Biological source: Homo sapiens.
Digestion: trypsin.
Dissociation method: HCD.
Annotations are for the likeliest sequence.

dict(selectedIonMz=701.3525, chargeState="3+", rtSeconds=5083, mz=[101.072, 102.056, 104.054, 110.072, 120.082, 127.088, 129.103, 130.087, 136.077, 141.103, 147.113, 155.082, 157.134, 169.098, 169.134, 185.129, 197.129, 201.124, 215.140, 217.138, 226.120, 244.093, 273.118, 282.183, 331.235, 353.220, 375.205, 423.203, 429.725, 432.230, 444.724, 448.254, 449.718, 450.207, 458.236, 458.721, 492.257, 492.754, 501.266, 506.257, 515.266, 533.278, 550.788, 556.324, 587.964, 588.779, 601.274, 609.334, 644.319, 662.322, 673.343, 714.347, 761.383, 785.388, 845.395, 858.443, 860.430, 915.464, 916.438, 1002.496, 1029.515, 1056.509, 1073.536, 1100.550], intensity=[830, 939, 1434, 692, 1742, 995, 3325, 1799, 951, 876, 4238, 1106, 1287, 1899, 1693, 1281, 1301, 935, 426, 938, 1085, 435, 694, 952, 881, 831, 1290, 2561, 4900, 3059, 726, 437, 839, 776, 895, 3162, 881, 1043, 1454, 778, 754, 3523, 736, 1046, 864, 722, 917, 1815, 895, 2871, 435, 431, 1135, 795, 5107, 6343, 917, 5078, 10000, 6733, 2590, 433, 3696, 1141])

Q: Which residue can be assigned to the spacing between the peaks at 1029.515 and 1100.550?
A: Measured gap 71.035 versus residue mass 71.037: a match to alanine (A).

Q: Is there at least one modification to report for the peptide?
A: The answer is no.

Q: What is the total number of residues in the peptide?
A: A total of 21 residues.

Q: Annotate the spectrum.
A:
- 147.113: y(1)
- 375.205: y(3)
- 432.230: y(4)
- 533.278: y(5)
- 662.322: y(6)
- 761.383: y(7)
- 858.443: y(8)
- 429.725: y(8)²⁺
- 915.464: y(9)
- 458.236: y(9)²⁺
- 1002.496: y(10)
- 1073.536: y(11)
- 201.124: b(3)²⁺
- 673.343: b(6)
- 845.395: b(8)
- 423.203: b(8)²⁺
- 916.438: b(9)
- 458.721: b(9)²⁺
- 1029.515: b(10)
- 515.266: b(10)²⁺
- 1100.550: b(11)
- 550.788: b(11)²⁺
- 785.388: b(16)²⁺
- 129.103: y(1)-H2O
- 130.087: y(1)-NH3
- 1056.509: y(11)-NH3
- 449.718: b(9)-H2O²⁺
- 450.207: b(9)-NH3²⁺
- 506.257: b(10)-H2O²⁺
- 217.138: a(2)
- 127.088: internal GP-CO
- 155.082: internal GP
- 157.134: internal AL-CO
- 169.134: internal PV-CO
- 185.129: internal AL
- 197.129: internal PV
- 244.093: internal GDA
- 273.118: internal SGQ
- 101.072: imm. Q
- 102.056: imm. E
- 104.054: imm. M

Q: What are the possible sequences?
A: MLRSGQGDALASGPVETGPMK
Confidence: near certain

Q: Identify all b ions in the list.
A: b3, b6, b8, b9, b10, b11 and b16.

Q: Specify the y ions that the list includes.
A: y1, y3, y4, y5, y6, y7, y8, y9, y10 and y11.

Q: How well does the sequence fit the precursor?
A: The m/z calculates to 701.3505, so the error is +2.9 ppm.

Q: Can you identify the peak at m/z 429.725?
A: It is y(8)²⁺ at m/z 429.725: the last 8 residues (PVETGPMK), charge 2+.